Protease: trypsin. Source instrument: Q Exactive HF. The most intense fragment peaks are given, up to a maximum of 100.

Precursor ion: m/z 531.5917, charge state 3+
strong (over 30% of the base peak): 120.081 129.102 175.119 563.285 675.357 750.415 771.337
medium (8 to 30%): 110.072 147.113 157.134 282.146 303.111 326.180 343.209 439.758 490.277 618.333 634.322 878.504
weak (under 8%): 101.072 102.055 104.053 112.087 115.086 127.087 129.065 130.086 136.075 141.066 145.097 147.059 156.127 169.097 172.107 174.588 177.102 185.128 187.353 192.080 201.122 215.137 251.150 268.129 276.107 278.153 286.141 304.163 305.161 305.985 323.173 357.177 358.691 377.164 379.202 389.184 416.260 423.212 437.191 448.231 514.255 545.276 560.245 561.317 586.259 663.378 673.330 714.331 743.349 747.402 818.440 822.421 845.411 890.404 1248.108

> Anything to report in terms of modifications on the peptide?
No modification to report.

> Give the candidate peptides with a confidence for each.
GGARDEQGFGGAFPAR [firm]

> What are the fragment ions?
immonium Q at 101.072; immonium E at 102.055; immonium R-NH3 at 112.087; immonium F at 120.081; y3 2+ at 172.107; y1 at 175.119; y3-NH3 at 326.180; y3 at 343.209; b8-H2O 2+ at 377.164; y4 at 490.277; y5 at 561.317; b6 at 586.259; y6 at 618.333; y7 at 675.357; b8 at 771.337; y8 at 822.421

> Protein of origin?
Mitochondrial outer membrane protein SLC25A46 (SLC25A46, Q96AG3), residues 16 to 31.